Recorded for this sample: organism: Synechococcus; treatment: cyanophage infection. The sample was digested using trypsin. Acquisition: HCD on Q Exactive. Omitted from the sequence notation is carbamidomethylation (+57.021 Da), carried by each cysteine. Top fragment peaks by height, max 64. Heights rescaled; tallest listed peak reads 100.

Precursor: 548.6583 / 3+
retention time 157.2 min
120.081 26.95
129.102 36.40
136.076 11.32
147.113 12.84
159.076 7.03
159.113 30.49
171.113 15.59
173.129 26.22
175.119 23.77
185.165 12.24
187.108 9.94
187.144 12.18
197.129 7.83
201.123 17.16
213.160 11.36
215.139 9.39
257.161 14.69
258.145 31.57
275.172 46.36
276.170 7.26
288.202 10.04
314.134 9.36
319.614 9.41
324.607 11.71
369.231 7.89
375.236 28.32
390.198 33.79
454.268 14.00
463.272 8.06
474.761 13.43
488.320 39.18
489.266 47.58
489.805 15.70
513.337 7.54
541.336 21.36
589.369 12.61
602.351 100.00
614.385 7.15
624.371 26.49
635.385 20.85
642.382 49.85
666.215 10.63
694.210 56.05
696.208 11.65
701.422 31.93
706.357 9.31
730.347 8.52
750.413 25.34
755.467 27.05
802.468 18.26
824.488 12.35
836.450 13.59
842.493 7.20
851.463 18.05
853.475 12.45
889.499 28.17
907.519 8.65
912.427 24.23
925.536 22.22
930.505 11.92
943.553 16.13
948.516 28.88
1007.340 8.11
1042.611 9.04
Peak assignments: y1-18 (129.102) | y1 (147.113) | internal GI (171.113) | internal LS-28 (173.129) | internal VL-28 (185.165) | internal IT-28 (187.144) | internal IT-18 (197.129) | internal LS (201.123) | internal VL (213.160) | internal IT (215.139) | y2-18 (257.161) | y2-17 (258.145) | y2 (275.172) | b7-18^2 (369.231) | y3 (390.198) | b9-18^2 (463.272) | y4 (489.266) | a5 (513.337) | b5 (541.336) | y5 (602.351) | a6 (614.385) | b6-18 (624.371) | b6 (642.382) | y6 (701.422) | b7 (755.467) | y7 (802.468) | b8-18 (824.488) | b8 (842.493) | y8 (889.499) | b9-18 (925.536) | b9 (943.553) | b10 (1042.611)
Peptide matches:
1. KIEGITLSTVLVDQK (confident)
Calculated monoisotopic mass: 1642.9505 Da; Precursor error: +1.5 ppm; Residues the ladder does not order: K1-I5